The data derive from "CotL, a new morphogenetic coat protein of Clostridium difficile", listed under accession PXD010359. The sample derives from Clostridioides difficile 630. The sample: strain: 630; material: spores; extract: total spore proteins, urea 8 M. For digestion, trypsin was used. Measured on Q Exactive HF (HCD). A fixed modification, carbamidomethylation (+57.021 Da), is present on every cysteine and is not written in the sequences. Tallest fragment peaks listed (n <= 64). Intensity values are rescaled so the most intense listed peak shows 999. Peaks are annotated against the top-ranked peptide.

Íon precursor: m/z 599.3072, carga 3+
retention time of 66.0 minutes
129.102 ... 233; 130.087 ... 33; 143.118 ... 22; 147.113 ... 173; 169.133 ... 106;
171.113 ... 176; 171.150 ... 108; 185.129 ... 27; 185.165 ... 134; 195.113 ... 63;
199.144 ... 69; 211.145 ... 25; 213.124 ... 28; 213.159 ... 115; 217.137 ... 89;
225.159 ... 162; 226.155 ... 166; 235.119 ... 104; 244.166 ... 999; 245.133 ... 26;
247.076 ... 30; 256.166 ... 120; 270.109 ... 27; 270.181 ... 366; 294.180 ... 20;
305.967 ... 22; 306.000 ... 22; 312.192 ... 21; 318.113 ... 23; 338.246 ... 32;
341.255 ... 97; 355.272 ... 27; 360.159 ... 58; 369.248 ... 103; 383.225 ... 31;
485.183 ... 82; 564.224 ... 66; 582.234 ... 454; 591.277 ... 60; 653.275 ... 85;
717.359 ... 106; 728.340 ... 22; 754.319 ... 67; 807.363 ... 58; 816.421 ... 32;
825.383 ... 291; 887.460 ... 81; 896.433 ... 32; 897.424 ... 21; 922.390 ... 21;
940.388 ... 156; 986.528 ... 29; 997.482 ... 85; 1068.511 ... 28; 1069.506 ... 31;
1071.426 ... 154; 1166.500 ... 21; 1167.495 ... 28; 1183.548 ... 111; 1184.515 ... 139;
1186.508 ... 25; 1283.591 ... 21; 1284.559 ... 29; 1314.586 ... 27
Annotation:
129.102 y1-H2O
130.087 y1-NH3
143.118 a2
147.113 y1
171.113 b2
171.150 int VV-CO
185.165 int VL-CO
199.144 int VV
213.159 int VL
217.137 int LM-CO
226.155 y2-H2O
235.119 int PH
244.166 y2
245.133 int LM
247.076 int MD
256.166 int GVV
270.181 b3
318.113 int MDA
341.255 a4
360.159 int LMD
369.248 b4
485.183 int HTMD
582.234 int PHTMD
591.277 y5
728.340 y6
825.383 y7
896.433 y8
997.482 y9
1068.511 y10
1069.506 y10 isotope
1166.500 y11-NH3
1167.495 y11-NH3 isotope
1183.548 y11
1314.586 y12
Sequence: LGVVLMDATAPHTMDPK
ID confidence: high
Could also be: nothing close
Elemental formula: C78H130N20O24S2; Calculated mass: 1794.9008 Da; Precursor error: -0.6 ppm; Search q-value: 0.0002; Protein's organism: Clostridioides difficile